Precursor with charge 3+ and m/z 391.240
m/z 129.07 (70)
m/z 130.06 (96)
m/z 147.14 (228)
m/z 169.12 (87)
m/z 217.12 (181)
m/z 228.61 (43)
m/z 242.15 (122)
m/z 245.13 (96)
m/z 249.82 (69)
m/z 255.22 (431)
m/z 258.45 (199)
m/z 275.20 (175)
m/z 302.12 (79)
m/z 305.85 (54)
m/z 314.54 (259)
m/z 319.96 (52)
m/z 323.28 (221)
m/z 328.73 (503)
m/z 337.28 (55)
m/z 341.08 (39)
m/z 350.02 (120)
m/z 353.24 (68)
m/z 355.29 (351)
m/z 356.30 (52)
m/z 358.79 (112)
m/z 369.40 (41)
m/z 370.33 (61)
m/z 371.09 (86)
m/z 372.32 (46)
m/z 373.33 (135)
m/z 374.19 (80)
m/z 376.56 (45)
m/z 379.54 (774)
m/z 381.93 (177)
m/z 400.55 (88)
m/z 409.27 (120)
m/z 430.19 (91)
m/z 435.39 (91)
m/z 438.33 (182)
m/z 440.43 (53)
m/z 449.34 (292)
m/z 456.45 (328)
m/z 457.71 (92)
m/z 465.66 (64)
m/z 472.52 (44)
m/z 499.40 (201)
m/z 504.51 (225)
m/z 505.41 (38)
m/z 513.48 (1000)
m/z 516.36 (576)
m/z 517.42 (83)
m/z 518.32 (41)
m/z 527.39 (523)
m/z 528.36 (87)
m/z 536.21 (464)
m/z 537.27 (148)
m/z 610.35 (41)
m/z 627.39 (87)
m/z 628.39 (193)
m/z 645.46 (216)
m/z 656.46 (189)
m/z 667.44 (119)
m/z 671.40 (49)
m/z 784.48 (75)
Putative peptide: KIITAEQLQK
Probability: 0.99
Modified residues: none
Elemental formula: C52H94N14O16
Calculated mass: 1170.6972 Da
Cleavages seen: 8 of 9
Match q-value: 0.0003
Fragment ions: 513.48 [b9++]; 516.36 [y4]; 527.39 [b5]; 328.73 [b6++]; 255.22 [b5-H2O++]; 355.29 [b3]; 456.45 [b4]; 449.34 [b8++]; 147.14 [y1]; 504.51 [b9-H2O++]; 323.28 [y5++]; 645.46 [y5]; 628.39 [y5-NH3 or a6]; 656.46 [b6]; 438.33 [b4-H2O]; 275.20 [y2]; 242.15 [b2]; 409.27 [y7++]; 358.79 [y6++]; 528.36 [b5 13C]; 627.39 [y5-H2O]; 517.42 [y4 13C]; 784.48 [b7]; 370.33 [y3-H2O]; 337.28 [b3-H2O]; 440.43 [b8-H2O++]; 356.30 [b3 13C]

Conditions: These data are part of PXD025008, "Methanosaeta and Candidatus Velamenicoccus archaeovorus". Recorded for this sample: run type: fraction series; organism: Methanosaeta and Candidatus Velamenicoccus archaeovorus (enrichment culture); material: cells; medium: methanogenic medium with limonene as carbon source; fraction: gel slice 10. The proteins had been digested by trypsin. For these measurements the instrument was LTQ Orbitrap Velos and fragmentation was done by CID. The fragment scans are low resolution (about ±0.5 m/z).